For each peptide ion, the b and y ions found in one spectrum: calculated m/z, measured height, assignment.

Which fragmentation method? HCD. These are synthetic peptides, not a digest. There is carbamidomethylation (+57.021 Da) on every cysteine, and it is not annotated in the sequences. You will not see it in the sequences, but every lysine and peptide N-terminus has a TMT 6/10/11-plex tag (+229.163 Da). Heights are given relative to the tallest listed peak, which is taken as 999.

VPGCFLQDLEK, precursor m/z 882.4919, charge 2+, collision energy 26
329.239	999	b1
376.276	120	y1
483.313	10	b3
505.318	50	y2
618.402	230	y3
643.344	20	b4
718.376	669	y10²⁺
733.429	60	y4
790.412	30	b5
861.488	70	y5
903.496	30	b6
974.572	40	y6
1031.555	20	b7
1121.640	30	y7
1146.582	140	b8
1259.666	20	b9
1281.671	10	y8
1338.693	20	y9
1388.708	50	b10
1435.745	819	y10

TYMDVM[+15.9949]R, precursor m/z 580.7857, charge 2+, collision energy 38
175.119	646	y1
331.218	235	b1
421.223	176	y3
494.281	176	b2
625.322	118	b3
740.349	999	b4
839.417	176	b5

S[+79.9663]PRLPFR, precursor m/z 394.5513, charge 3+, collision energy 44
175.119	999	y1
210.124	80	y3²⁺
322.187	200	y2
325.665	210	b3²⁺
344.716	50	y5²⁺
393.243	270	y6²⁺
397.169	160	b1
419.240	779	y3
532.324	290	y4

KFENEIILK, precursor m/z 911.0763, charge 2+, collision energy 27
376.276	999	y1
489.360	739	y2
553.816	390	b5²⁺
587.428	559	b1
602.444	370	y3
610.358	370	b6²⁺
666.900	290	b7²⁺
715.528	230	y4
723.442	150	b8²⁺
734.497	170	b2
844.570	140	y5
863.539	250	b3
958.613	190	y6
977.582	200	b4
1087.656	130	y7
1106.625	649	b5
1219.709	659	b6
1234.724	350	y8
1332.793	579	b7
1445.877	440	b8

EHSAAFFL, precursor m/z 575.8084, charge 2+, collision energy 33
132.102	20	y1
279.170	190	y2
327.674	360	b4²⁺
359.213	30	b1
363.193	999	b5²⁺
436.727	190	b6²⁺
496.272	80	b2
497.276	10	y4
510.261	30	b7²⁺
583.304	50	b3
654.341	110	b4
655.345	30	y6
725.378	350	b5
872.446	200	b6
1019.515	10	b7

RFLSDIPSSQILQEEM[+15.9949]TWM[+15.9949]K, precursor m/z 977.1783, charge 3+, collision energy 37
376.276	529	y1
386.271	60	b1
424.745	749	b5²⁺
481.287	110	b6²⁺
523.311	230	y2
529.813	100	b7²⁺
573.329	90	b8²⁺
616.845	200	b9²⁺
680.875	999	b10²⁺
709.390	190	y3
733.456	30	b4
737.417	410	b11²⁺
793.959	170	b12²⁺
810.438	120	y4
848.483	849	b5
857.988	140	b13²⁺
922.509	90	b14²⁺
957.474	30	y5
961.567	250	b6
987.031	60	b15²⁺
1086.516	30	y6
1145.652	40	b8
1232.684	70	b9
1360.742	100	b10
1473.826	30	b11
1586.910	30	b12

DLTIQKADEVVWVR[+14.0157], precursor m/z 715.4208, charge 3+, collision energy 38
189.135	989	y1
288.203	40	y2
345.197	440	b1
458.281	190	b2
474.282	70	y3
559.329	370	b3
573.351	70	y4
579.368	280	b6²⁺
614.887	130	b7²⁺
672.413	999	b4
672.896	450	y9²⁺
736.925	929	y10²⁺
786.456	819	b10²⁺
793.467	110	y11²⁺
800.472	140	b5
801.462	420	y6
835.990	829	b11²⁺
843.991	140	y12²⁺
900.533	240	y13²⁺
916.489	130	y7
929.030	160	b12²⁺
978.564	80	b13²⁺
987.526	190	y8
1472.836	40	b9